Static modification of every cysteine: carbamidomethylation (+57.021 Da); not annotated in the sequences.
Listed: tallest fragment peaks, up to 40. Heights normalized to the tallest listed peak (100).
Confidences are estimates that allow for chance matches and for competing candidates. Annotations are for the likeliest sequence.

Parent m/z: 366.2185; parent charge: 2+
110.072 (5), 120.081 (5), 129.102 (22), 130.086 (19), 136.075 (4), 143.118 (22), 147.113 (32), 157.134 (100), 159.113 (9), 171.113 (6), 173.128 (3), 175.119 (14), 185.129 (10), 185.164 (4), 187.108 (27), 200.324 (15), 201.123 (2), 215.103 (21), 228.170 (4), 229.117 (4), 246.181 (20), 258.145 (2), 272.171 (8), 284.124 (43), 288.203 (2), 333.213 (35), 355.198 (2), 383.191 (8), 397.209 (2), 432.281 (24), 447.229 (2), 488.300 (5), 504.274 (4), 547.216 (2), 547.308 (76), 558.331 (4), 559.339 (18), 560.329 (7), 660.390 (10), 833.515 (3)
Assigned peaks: 147.113 [y1], 246.181 [y2], 333.213 [y3], 432.281 [y4], 547.308 [y5], 660.390 [y6], 185.129 [b2], 129.102 [y1-H2O], 130.086 [y1-NH3], 228.170 [y2-H2O], 157.134 [a2], 159.113 [internal-VS-CO], 187.108 [internal-VS], 201.123 [internal-ID-CO], 215.103 [internal-DV], 229.117 [internal-ID]
Sequence: AIDVSVK
Confidence: 0.99
Modifications: none
Theoretical neutral mass: 730.4225 Da
Bond coverage: 6 of 6
Protein: Multifunctional fusion protein (LOC551113, A0A7M7GYT3)
Taxon: Apis mellifera

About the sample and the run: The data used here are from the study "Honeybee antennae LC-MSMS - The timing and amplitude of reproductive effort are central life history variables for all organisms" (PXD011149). This one is from Apis mellifera. Digest: trypsin. Instrument for these spectra: Q Exactive.